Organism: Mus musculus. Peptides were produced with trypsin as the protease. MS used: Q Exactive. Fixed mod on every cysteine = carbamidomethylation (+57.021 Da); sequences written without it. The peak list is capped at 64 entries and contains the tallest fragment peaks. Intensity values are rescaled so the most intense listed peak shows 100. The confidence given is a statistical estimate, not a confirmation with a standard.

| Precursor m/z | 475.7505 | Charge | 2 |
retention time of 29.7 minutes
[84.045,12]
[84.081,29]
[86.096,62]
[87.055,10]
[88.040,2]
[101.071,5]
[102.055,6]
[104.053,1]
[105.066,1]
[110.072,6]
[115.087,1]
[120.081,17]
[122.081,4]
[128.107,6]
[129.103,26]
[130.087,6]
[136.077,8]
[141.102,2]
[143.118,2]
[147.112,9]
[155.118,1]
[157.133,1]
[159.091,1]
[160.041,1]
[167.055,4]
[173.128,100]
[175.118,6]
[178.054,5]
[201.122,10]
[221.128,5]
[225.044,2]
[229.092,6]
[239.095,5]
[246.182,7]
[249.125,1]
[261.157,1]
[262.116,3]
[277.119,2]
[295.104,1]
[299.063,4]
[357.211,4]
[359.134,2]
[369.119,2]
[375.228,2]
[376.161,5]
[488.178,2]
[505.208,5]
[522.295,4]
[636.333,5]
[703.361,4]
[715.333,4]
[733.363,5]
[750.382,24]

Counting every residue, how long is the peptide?
It has 8 residues.

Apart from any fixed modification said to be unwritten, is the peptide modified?
No, none to report.

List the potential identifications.
SINNFEVK - confident, 99%

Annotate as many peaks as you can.
Imm-E-H2O 84.045
Imm-K-NH3 84.081
Imm-L/I 86.096
Imm-N 87.055
Imm-E 102.055
Imm-F 120.081
y1-H2O 129.103
y1-NH3 130.087
y1 147.112
a2 173.128
b2 201.122
internal NN 229.092
y2 246.182
internal FE-CO 249.125
internal FE 277.119
y3-H2O 357.211
y3 375.228
internal NNF 376.161
internal NNFE 505.208
y4 522.295
y5 636.333
y6-NH3 733.363
y6 750.382

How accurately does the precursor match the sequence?
theoretical_mz=475.7507; error=-0.5 ppm.